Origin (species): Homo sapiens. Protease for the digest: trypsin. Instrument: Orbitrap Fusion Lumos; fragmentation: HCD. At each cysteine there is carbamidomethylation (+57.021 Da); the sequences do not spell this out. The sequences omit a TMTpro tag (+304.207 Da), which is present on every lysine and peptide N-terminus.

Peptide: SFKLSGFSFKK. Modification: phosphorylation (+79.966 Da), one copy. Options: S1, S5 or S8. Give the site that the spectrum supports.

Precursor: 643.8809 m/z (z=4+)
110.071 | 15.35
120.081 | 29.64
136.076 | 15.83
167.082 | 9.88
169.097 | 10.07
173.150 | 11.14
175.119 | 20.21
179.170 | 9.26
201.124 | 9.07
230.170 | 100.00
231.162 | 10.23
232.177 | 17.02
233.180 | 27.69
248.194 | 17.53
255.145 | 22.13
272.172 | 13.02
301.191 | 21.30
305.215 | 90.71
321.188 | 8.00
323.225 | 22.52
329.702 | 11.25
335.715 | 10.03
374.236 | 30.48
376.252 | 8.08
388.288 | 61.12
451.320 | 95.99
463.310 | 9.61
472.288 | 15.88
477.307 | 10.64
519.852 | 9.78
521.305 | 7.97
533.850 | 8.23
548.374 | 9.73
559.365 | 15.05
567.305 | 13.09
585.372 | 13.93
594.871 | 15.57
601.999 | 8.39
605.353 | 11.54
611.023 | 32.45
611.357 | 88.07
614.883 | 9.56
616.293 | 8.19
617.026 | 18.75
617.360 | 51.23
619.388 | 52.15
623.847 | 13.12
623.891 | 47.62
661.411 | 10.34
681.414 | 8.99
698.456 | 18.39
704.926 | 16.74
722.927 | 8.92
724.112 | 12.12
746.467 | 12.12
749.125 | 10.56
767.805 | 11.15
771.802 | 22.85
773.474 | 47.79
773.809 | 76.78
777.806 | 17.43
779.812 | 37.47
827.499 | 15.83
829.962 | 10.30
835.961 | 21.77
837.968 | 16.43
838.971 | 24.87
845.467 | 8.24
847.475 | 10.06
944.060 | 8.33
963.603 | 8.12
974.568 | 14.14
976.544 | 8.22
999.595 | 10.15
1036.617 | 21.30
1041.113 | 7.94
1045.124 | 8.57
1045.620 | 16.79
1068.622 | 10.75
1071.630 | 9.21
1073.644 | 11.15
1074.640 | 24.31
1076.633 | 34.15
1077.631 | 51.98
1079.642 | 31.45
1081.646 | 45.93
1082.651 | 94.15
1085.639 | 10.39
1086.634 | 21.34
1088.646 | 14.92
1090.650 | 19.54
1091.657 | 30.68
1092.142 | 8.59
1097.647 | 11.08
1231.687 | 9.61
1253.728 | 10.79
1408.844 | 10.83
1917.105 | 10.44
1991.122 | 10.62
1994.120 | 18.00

y7++ at 704.926 and y7 at 1408.844 will fit S1 but will not fit S5. On the basis of y4++ at 559.365, y7++ at 704.926 and y7 at 1408.844, the site that fits is S1, not S8. The position is S1, as in S[+79.9663]FKLSGFSFKK.

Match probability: 0.99
What each peak is: 120.081 Imm-F, 305.215 whole tag, 451.320 y1, 477.307 b3-H3PO4++, 521.305 b2-H3PO4, 533.850 b4-H3PO4++, 559.365 y4++, 619.388 precursor-H3PO4++++, 623.891 y5-H2O++, 661.411 y6++, 704.926 y7++, 722.927 b8-H3PO4++, 1408.844 y7